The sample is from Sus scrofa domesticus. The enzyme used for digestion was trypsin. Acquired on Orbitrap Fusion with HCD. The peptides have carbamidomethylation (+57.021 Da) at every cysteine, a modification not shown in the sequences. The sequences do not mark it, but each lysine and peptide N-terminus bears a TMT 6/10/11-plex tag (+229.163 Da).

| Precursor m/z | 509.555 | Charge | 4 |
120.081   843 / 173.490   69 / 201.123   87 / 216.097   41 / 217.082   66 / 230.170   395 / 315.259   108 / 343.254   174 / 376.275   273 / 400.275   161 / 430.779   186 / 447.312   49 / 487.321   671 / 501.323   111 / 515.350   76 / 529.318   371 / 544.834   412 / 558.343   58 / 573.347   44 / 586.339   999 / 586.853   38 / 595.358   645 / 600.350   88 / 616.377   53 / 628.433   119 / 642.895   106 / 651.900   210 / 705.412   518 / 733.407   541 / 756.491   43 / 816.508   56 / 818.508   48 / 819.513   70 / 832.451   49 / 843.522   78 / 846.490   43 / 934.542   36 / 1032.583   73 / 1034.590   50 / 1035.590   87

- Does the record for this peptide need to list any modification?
  Negative.

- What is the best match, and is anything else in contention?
  IGEGFLTDLSQLRK
Chance of being right: 99%

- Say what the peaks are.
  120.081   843 Imm-F / 173.490   69 ? / 201.123   87 int(LS) / 216.097   41 int(SQ) / 217.082   66 int(TD) / 230.170   395 whole tag / 315.259   108 a1 / 343.254   174 b1 / 376.275   273 y1 / 400.275   161 b2 / 430.779   186 y5²⁺ / 447.312   49 ? / 487.321   671 y6²⁺ / 501.323   111 a3 / 515.350   76 y2-NH3 / 529.318   371 b3 / 544.834   412 y7²⁺ / 558.343   58 a4 / 573.347   44 ? / 586.339   999 b4 / 586.853   38 ? / 595.358   645 y8²⁺ / 600.350   88 ? / 616.377   53 ? / 628.433   119 y3-NH3 / 642.895   106 y9-H2O²⁺ / 651.900   210 y9²⁺ / 705.412   518 a5 / 733.407   541 b5 / 756.491   43 y4-NH3 / 816.508   56 ? / 818.508   48 ? / 819.513   70 ? / 832.451   49 ? / 843.522   78 y5-NH3 / 846.490   43 b6 / 934.542   36 ? / 1032.583   73 ? / 1034.590   50 ? / 1035.590   87 ?